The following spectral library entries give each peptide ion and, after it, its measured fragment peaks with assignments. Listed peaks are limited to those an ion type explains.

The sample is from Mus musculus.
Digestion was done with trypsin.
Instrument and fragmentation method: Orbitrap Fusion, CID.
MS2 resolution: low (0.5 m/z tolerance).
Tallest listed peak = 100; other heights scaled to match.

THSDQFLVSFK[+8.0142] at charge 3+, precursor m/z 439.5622
[285.5,10] (b_5++)
[301.6,10] (y_5++)
[358.9,27] (b_6++)
[389.5,16] (y_3)
[415.3,61] (b_7++)
[465.1,12] (b_8++)
[488.3,100] (y_4)
[489.4,25] (y_4 iso1)
[569.3,10] (b_5)
[573.1,16] (b_10-H2O++)
[581.9,7] (b_10++)
[601.5,25] (y_5)
[602.5,10] (y_5 iso1)
[716.4,29] (b_6)
[717.4,10] (b_6 iso1)
[748.6,13] (y_6)
[829.4,7] (b_7)
Posterior probability: 0.95

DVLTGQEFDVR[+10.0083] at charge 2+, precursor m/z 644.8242
[486.2,9] (b_5)
[537.9,47] (y_9++)
[635.9,100] (precursor-H2O++)
[860.4,34] (y_7)
[961.7,60] (y_8)
[962.6,23] (y_8 iso1)
Posterior probability: 0.98

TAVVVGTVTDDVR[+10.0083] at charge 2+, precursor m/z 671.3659
[470.5,16] (b_5)
[471.6,6] (b_5 iso1)
[514.4,25] (y_4)
[662.4,100] (precursor-H2O++)
[709.5,33] (b_8-H2O)
[710.4,5] (b_8-H2O iso1)
[714.6,8] (y_6)
[727.6,19] (b_8)
[872.6,39] (y_8)
[943.6,8] (b_10)
[971.6,14] (y_9)
[1058.7,11] (b_11)
[1070.7,6] (y_10)
[1157.7,9] (b_12)
Posterior probability: 0.99